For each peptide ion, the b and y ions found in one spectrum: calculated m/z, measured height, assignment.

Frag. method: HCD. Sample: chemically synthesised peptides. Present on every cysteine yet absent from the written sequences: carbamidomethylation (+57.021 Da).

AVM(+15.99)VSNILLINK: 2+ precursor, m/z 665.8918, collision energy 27
147.11 90 y1
171.11 330 b2
261.16 629 y2
318.15 999 b3
374.24 420 y3
417.22 140 b4
487.32 400 y4
504.25 70 b5
580.84 460 y10 2+
600.41 320 y5
618.29 30 b6
630.37 70 y11 2+
713.49 110 y6
731.38 130 b7
827.53 230 y7
844.46 90 b8
914.57 949 y8
957.54 90 b9
1013.64 669 y9
1070.63 30 b10
1160.67 300 y10

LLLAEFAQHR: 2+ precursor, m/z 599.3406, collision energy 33
175.12 160 y1
227.18 999 b2
312.18 120 y2
329.67 50 y5 2+
340.26 190 b3
394.20 70 y6 2+
411.30 40 b4
429.71 200 y7 2+
440.24 110 y3
486.26 320 y8 2+
511.27 250 y4
512.28 40 b9 2+
540.34 10 b5
542.80 100 y9 2+
658.34 430 y5
787.38 460 y6
858.42 709 y7
971.51 579 y8
1084.59 40 y9

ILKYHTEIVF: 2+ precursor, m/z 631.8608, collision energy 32
166.09 629 y1
227.18 310 b2
265.15 430 y2
328.20 10 b5 2+
355.27 30 b3
378.72 60 b6 2+
443.25 999 b7 2+
499.79 400 b8 2+
518.33 70 b4
549.32 60 b9 2+
655.39 120 b5
745.39 60 y6
756.44 60 b6
885.48 539 b7
908.45 30 y7
998.57 380 b8
1036.55 120 y8
1097.64 90 b9
1149.63 30 y9

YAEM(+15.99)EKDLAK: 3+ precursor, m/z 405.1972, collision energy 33
147.11 999 y1
218.15 549 y2
235.11 220 b2
331.23 490 y3
425.72 320 y7 2+
446.26 370 y4
490.24 230 y8 2+
525.76 480 y9 2+
574.36 260 y5
703.40 420 y6
850.43 200 y7

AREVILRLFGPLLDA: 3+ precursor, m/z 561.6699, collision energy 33
205.08 280 y2
318.17 20 y3
419.77 20 b7 2+
476.31 10 b8 2+
549.84 40 b9 2+
578.35 470 b10 2+
626.88 50 b11 2+
683.42 999 b12 2+
739.96 500 b13 2+
797.48 300 b14 2+

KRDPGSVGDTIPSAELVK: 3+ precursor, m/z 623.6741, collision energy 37
147.11 100 y1
246.18 50 y2
285.20 20 b2
321.17 30 b6 2+
359.27 80 y3
370.71 50 b7 2+
372.22 230 y7 2+
399.22 40 b8 2+
400.23 200 b3
456.73 230 b9 2+
488.31 40 y4
497.28 10 b4
507.25 120 b10 2+
554.30 40 b5
559.34 60 y5
563.80 20 b11 2+
641.34 90 b6
646.38 160 y6
740.40 70 b7
743.43 999 y7
797.43 60 b8
856.51 50 y8
912.45 210 b9
957.56 20 y9
1013.50 130 b10
1126.59 50 b11
1129.61 40 y11